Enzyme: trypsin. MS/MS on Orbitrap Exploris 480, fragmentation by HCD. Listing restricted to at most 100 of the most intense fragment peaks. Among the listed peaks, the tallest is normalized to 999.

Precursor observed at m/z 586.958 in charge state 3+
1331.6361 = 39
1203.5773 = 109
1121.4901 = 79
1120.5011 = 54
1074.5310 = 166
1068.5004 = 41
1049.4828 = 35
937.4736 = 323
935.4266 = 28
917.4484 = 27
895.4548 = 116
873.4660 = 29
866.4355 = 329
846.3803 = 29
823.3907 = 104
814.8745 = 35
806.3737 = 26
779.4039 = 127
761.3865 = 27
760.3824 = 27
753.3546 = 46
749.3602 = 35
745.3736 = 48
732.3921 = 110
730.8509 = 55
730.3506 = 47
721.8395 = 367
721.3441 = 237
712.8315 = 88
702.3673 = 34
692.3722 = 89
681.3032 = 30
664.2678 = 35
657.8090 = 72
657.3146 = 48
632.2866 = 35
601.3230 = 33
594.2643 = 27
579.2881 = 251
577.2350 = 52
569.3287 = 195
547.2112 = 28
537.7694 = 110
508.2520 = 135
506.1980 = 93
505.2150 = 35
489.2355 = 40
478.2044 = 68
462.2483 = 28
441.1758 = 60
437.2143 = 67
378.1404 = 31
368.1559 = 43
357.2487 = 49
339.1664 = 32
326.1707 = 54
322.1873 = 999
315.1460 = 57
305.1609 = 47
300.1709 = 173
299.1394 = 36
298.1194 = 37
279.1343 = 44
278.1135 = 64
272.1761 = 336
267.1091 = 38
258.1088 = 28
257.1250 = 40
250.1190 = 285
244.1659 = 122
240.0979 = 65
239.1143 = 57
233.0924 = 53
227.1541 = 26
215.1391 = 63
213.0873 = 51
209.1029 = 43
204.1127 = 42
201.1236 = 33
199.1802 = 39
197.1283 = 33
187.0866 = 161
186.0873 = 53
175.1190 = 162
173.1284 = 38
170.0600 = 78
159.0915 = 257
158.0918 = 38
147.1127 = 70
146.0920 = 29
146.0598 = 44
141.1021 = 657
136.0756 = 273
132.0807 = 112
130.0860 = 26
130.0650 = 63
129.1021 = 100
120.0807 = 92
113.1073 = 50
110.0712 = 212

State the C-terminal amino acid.
The residue is arginine (R).

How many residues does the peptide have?
Its length is 15 residues.

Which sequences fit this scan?
1) LWQQEHASSLAADFR (confident, 99%)

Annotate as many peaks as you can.
immonium H: 110.07
immonium F: 120.08
y1-NH3: 158.09
immonium W: 159.09
int. SL-CO: 173.13
y1: 175.12
int. SL: 201.12
int. HA: 209.10
int. EH-CO: 239.11
int. QE-H2O: 240.10
int. QQ: 257.13
int. QE: 258.11
int. EH: 267.11
a2: 272.18
b2: 300.17
y2-NH3: 305.16
int. WQ: 315.15
y2: 322.19
y3: 437.21
y4: 508.25
y10^2+: 537.77
y5: 579.29
y12-H2O^2+: 657.31
y12-NH3^2+: 657.81
y6: 692.37
y13-H2O^2+: 721.34
y13-NH3^2+: 721.84
y13^2+: 730.35
y13^2+ 13C: 730.85
y7-H2O: 761.39
y7: 779.40
y14-NH3^2+: 814.87
y14^2+: 823.39
y8: 866.44
y9: 937.47
b9-H2O: 1049.48
y10: 1074.53
y11: 1203.58
y12: 1331.64